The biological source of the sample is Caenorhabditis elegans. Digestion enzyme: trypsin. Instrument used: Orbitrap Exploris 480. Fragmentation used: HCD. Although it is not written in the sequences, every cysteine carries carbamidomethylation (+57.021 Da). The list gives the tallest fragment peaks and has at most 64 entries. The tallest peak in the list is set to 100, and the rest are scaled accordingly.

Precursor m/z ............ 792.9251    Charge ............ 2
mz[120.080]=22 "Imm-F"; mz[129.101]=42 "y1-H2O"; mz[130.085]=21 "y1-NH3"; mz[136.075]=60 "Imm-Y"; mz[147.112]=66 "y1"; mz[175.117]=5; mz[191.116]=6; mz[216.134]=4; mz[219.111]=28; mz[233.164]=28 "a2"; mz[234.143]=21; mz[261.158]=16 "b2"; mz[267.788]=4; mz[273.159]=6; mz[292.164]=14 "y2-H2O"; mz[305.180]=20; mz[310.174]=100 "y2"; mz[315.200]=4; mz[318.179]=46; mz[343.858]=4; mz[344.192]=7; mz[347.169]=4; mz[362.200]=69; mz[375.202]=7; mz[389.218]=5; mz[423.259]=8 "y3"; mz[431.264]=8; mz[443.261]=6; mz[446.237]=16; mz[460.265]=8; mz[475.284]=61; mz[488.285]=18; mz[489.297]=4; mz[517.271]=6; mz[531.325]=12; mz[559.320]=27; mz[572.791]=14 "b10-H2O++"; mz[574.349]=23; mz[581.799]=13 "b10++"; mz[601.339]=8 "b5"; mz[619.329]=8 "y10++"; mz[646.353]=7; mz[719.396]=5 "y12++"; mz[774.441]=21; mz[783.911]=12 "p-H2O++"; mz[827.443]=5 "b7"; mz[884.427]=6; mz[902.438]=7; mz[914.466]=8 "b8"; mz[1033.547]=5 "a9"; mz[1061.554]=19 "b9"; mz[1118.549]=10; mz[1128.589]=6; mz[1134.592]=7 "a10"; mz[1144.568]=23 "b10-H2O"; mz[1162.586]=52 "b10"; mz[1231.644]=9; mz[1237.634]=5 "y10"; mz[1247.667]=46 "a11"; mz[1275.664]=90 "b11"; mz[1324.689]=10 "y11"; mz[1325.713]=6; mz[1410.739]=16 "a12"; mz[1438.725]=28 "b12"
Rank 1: FISPRPESFTIYK, probability 0.99
Modified residues: none
Formula: C76H113N17O20
Protein: Laminin-like protein lam-2 (lam-2, Q18823)
Position in protein: 154-166
Neutral mass: 1583.836 Da